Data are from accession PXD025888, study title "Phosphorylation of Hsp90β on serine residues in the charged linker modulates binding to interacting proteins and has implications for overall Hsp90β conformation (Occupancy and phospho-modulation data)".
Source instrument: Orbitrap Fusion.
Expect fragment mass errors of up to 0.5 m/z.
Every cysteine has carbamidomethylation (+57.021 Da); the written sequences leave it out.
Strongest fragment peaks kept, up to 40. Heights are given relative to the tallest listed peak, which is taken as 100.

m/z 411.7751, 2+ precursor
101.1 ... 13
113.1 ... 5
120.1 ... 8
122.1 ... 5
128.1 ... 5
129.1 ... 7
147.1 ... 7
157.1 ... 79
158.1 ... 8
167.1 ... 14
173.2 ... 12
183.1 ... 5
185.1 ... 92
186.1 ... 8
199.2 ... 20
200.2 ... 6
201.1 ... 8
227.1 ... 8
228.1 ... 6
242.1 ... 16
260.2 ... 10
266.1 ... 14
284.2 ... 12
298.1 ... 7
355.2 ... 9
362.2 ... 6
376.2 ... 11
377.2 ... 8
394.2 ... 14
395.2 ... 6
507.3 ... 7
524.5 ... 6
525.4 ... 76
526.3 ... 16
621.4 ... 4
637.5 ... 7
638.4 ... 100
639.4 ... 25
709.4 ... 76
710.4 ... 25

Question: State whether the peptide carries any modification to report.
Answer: Affirmative: a heavy SILAC label on R7.

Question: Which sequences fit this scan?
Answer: LALLQVR(+10)
Match confidence: secure

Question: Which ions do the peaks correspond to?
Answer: 157.1 [a(2)], 167.1 [b(2)-H2O or y(1)-H2O], 185.1 [y(1) or b(2)], 266.1 [y(2)-H2O], 284.2 [y(2)], 298.1 [b(3)], 355.2 [y(6)++], 394.2 [y(3)-H2O], 507.3 [y(4)-H2O], 525.4 [y(4)], 526.3 [y(4) isotope], 638.4 [y(5)], 639.4 [y(5) isotope], 709.4 [y(6)], 710.4 [y(6) isotope]